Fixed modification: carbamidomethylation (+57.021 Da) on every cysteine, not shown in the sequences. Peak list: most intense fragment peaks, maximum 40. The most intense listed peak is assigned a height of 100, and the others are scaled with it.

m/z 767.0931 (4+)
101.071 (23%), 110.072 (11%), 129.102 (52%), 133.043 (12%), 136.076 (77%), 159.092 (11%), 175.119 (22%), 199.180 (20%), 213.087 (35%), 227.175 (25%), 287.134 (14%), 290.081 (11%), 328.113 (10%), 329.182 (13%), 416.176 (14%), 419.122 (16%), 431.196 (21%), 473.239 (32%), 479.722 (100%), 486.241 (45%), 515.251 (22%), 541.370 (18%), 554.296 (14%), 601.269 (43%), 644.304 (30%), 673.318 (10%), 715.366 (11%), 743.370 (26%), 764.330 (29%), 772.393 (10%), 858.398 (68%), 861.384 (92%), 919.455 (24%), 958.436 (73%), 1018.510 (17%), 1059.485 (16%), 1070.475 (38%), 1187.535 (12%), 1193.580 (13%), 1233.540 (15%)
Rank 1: KAEWEVDPDYCEEVKQTPPYDSSHR [99%]
PTMs: only the fixed ones
Formula: C133H193N35O47S
Calculated monoisotopic mass: 3064.3509 Da
Share of listed intensity explained: 76%
Bond coverage: 15 of 24
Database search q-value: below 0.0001
Precursor neutral mass: 3064.343 Da
Assignments:
101.071 (23%) "imm. Q", 110.072 (11%) "imm. H", 129.102 (52%) "unassigned", 133.043 (12%) "imm. C(cam)", 136.076 (77%) "imm. Y", 159.092 (11%) "imm. W", 175.119 (22%) "y1", 199.180 (20%) "unassigned", 213.087 (35%) "int DP", 227.175 (25%) "unassigned", 287.134 (14%) "unassigned", 290.081 (11%) "int CE", 328.113 (10%) "int DPD", 329.182 (13%) "b3", 416.176 (14%) "unassigned", 419.122 (16%) "int CEE", 431.196 (21%) "y7^2", 473.239 (32%) "unassigned", 479.722 (100%) "y8^2", 486.241 (45%) "y4", 515.251 (22%) "y13^3", 541.370 (18%) "unassigned", 554.296 (14%) "unassigned", 601.269 (43%) "y5", 644.304 (30%) "b5", 673.318 (10%) "unassigned", 715.366 (11%) "unassigned", 743.370 (26%) "b6", 764.330 (29%) "y6", 772.393 (10%) "unassigned", 858.398 (68%) "b7", 861.384 (92%) "y7", 919.455 (24%) "unassigned", 958.436 (73%) "y8", 1018.510 (17%) "unassigned", 1059.485 (16%) "y9", 1070.475 (38%) "b9", 1187.535 (12%) "y10", 1193.580 (13%) "unassigned", 1233.540 (15%) "b10"

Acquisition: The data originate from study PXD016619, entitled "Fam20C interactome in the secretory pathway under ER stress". In terms of species, the sample is from Homo sapiens. The peptides come from proteins digested with trypsin. How were the spectra acquired? On Q Exactive, using HCD.